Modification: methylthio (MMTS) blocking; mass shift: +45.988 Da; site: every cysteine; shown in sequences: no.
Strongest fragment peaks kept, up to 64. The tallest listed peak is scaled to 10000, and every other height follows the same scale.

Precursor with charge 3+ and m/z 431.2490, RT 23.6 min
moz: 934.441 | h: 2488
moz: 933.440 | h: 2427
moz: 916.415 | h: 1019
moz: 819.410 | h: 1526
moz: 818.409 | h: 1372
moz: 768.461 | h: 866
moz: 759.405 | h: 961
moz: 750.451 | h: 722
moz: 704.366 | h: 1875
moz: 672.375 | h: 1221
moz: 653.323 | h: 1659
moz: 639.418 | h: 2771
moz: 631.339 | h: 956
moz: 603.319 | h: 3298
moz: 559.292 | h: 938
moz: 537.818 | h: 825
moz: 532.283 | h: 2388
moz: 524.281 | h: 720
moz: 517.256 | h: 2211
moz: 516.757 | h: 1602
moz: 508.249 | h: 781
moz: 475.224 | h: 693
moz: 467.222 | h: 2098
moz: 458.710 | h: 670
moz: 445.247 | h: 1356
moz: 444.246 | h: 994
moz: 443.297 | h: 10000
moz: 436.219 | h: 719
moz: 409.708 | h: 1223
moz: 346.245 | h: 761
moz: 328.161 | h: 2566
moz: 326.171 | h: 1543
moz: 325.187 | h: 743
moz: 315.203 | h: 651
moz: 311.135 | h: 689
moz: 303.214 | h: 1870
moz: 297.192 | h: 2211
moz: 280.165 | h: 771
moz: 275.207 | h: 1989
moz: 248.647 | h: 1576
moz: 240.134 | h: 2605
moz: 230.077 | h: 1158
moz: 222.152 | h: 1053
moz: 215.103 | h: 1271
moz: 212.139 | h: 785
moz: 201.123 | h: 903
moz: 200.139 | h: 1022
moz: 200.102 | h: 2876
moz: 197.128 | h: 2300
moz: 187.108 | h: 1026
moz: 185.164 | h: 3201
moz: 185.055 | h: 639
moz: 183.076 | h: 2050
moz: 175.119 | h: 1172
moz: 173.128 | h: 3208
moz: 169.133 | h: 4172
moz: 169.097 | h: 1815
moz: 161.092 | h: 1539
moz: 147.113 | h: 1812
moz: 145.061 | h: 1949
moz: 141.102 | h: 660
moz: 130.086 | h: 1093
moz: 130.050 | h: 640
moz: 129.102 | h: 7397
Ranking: {"AQQPVEPVPAKK": "99%"}
Modifications: none | Molecular formula: C58H98N16O17 | Calculated mass: 1290.7296 Da | Precursor error: -3.4 ppm | Matched intensity: 40% | Cleavages seen: 8 of 11 | Neutral mass: 1290.725 Da | Order not fixed by the main ion series: A1-Q2, P4-V5, P7-V8
Fragment matches: 129.102 y1-H2O+ | 130.086 y1-NH3+ | 147.113 y1+ | 183.076 b2-NH3+ | 200.102 b2+ | 222.152 y4++ | 275.207 y2+ | 297.192 int. PAK | 311.135 b3-NH3+ | 325.187 int. QPV | 326.171 int. PVE | 328.161 b3+ | 346.245 y3+ | 443.297 y4+ | 524.281 b5+ | 537.818 y10-H2O++ | 639.418 y6+ | 653.323 b6+ | 750.451 y7-H2O+ | 768.461 y7+

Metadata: The sample material stems from Marchantia polymorpha. The proteins had been digested by trypsin. Tandem mass spectra were obtained on Orbitrap Exploris 480 by means of HCD fragmentation.